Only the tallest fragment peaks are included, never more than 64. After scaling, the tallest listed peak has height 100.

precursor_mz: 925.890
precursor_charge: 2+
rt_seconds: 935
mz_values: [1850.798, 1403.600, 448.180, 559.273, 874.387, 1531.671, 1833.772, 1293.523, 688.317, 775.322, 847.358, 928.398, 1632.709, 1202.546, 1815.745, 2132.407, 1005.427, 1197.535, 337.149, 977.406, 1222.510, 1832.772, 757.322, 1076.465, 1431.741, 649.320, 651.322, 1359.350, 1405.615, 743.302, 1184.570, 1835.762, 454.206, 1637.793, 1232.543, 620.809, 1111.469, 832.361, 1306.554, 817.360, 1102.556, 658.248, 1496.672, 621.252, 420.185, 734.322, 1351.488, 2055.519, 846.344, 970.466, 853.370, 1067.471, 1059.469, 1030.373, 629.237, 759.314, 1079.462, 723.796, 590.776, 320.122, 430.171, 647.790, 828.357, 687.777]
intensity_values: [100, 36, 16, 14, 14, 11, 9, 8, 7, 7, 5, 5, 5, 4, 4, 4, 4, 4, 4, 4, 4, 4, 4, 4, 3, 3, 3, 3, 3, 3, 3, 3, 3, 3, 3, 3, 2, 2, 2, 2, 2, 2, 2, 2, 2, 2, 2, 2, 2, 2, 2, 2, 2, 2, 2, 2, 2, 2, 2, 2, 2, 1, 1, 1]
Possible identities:
1) TSMQPTEAMGEEPSRAE 99%
Theoretical neutral mass: 1849.7822 Da | Bond coverage: 10 of 16 | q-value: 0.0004 | Source protein: Intercellular adhesion molecule 3 (ICAM3, P32942) | Species: Homo sapiens | Observed mass: 1849.765 Da
Assignments:
320.122 → b3
420.185 → a4
430.171 → b4-18
448.180 → b4
559.273 → y5
629.237 → b6-17
688.317 → y6
757.322 → b7-18
775.322 → b7
817.360 → y7
828.357 → b8-18
846.344 → b8
874.387 → y8
977.406 → b9
1005.427 → y9
1059.469 → y10-17
1076.465 → y10
1306.554 → y12
1403.600 → y13
1531.671 → y14
1632.709 → b15
1850.798 → precursor

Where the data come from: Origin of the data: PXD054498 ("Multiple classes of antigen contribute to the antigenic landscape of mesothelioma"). Organism(s): Homo sapiens. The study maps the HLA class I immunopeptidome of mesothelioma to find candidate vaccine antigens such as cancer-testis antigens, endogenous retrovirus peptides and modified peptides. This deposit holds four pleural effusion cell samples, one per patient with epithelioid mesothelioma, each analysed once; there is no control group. Experimental condition: material: pleural effusion cells; clinical group: epithelioid malignant pleural mesothelioma; extract: HLA class I peptides (W6/32 immunoprecipitation). The peptides were not produced by a protease digestion step. Analysis was carried out on Bruker Daltonics timsTOF series.